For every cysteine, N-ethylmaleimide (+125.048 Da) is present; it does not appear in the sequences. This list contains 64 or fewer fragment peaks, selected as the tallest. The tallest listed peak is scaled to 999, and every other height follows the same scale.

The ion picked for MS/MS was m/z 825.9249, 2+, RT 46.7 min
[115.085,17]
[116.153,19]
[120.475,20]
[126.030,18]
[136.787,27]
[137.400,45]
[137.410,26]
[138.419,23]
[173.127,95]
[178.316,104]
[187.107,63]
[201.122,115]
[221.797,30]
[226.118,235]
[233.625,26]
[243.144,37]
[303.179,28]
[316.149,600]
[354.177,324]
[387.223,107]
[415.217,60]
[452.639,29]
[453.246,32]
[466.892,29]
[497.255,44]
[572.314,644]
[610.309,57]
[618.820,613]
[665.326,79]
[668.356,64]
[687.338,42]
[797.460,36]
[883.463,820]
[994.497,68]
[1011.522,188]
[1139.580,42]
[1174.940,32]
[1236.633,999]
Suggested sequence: SLDVPQQPVDPTAQR
Conf.: 0.99
Alternatives: none close
Modified residues: none
Chemical formula: C70H115N21O25
Monoisotopic mass: 1649.8373 Da
Share of listed intensity explained: 90%
Neutral mass: 1649.835 Da
Specificity: one end was not made by the enzyme
Residues the ladder does not order: S1-L2, P8-V9, P11-A13, Q14-R15
Peak assignments:
ion	m/z
a2	173.127
b2	201.122
internal PQ	226.118
y2	303.179
b3	316.149
internal PQQ	354.177
a4	387.223
b4	415.217
internal VPQQ	453.246
y9-H2O 2+	497.255
y5	572.314
y11-NH3 2+	610.309
y11 2+	618.820
internal PQQPVD	665.326
y12 2+	668.356
y6	687.338
y8	883.463
y9-NH3	994.497
y9	1011.522
y10	1139.580
y11	1236.633

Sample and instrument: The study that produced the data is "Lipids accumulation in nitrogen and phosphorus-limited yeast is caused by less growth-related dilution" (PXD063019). Organisms in this study: Yarrowia lipolytica and Rhodotorula toruloides. Recorded for this sample: strain: IFO0880; material: cells; method: label-free data-dependent acquisition, Orbitrap Fusion Lumos. Enzyme: trypsin. Which fragmentation method? HCD.